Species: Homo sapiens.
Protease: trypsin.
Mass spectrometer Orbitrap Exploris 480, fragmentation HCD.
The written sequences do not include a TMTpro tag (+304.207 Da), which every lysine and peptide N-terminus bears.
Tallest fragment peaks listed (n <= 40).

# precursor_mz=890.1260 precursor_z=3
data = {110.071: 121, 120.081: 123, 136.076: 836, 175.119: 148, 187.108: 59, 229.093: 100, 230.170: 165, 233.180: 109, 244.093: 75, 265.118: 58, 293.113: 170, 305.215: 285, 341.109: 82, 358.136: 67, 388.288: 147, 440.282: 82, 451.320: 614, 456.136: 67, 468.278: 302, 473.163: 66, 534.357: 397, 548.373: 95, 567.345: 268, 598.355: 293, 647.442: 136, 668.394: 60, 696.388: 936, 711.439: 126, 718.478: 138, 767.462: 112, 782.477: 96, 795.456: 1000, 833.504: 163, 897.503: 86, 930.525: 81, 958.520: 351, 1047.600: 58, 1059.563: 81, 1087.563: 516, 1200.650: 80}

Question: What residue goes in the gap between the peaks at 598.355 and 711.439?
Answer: For a gap of 113.084, the match is leucine or isoleucine (L/I), with residue mass 113.084.

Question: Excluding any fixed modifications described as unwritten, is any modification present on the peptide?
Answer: Yes, oxidation on M16.

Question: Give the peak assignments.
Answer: y_1 451.320; y_2 598.355; y_3 711.439; y_4 782.477; y_5 897.503; b_1 468.278; b_2 567.345; b_3 696.388; b_4 795.456; b_5 958.520; b_6 1087.563; b_7 1200.650; y_2-CH4SO 534.357; y_3-CH4SO 647.442; y_4-CH4SO 718.478; y_5-CH4SO 833.504; y_7-CH4SO 1047.600; a_1 440.282; a_3 668.394; a_4 767.462; a_5 930.525; a_6 1059.563; internal NN 229.093; internal NE 244.093; internal YE-CO 265.118; internal YE 293.113; internal NNE 358.136; internal NNED 473.163; immonium Y 136.076; intact tag 305.215

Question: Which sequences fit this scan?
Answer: YVEVYEINNEDVDALM(+15.99)K
Certainty: 99%

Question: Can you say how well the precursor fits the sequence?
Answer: Referenced to the computed m/z of 890.1272, the error is -1.4 ppm.

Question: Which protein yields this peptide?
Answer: G-rich sequence factor 1 (GRSF1, Q12849), residues 221 to 237.